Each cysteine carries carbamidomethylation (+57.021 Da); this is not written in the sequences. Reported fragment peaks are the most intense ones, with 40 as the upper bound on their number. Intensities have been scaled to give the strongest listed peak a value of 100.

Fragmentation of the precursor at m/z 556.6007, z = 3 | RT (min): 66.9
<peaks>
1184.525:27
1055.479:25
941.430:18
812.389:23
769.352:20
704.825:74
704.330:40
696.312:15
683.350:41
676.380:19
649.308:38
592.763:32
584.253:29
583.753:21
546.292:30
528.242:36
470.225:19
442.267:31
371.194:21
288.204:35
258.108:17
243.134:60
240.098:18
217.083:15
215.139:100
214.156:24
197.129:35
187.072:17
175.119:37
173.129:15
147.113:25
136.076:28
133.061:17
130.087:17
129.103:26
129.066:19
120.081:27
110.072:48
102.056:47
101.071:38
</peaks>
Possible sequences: {"LEQLENEEHEELR": 0.99}
Modifications: none; Formula: C69H110N20O28; Calculated monoisotopic mass: 1666.7798 Da; Mass error: +0.3 ppm; Intensity explained: 72%; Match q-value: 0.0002; Protein match: Transcription factor ETV6 (ETV7, A0A8V0ZTR6); Precursor neutral mass: 1666.780 Da
Fragment assignments:
- 215.139: a2
- 704.825: y11-NH3^2
- 243.134: b2
- 110.072: imm. H
- 102.056: imm. E
- 683.350: y5
- 704.330: y11-H2O^2
- 649.308: y10^2
- 101.071: imm. Q
- 175.119: y1
- 528.242: y8^2
- 288.204: y2
- 592.763: y9^2
- 546.292: y4
- 584.253: y9-NH3^2
- 1184.525: y9
- 1055.479: y8
- 812.389: y6
- 583.753: y9-H2O^2
- 371.194: b3
- 769.352: y12-NH3^2
- 941.430: y7
- 240.098: internal EQ-H2O
- 258.108: internal EQ

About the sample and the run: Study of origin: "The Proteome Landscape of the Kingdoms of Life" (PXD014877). Conditions of this sample: organism: Gallus gallus; fraction: high-pH fraction 7. The digest was prepared with trypsin. How were the spectra acquired? On Q Exactive, using HCD.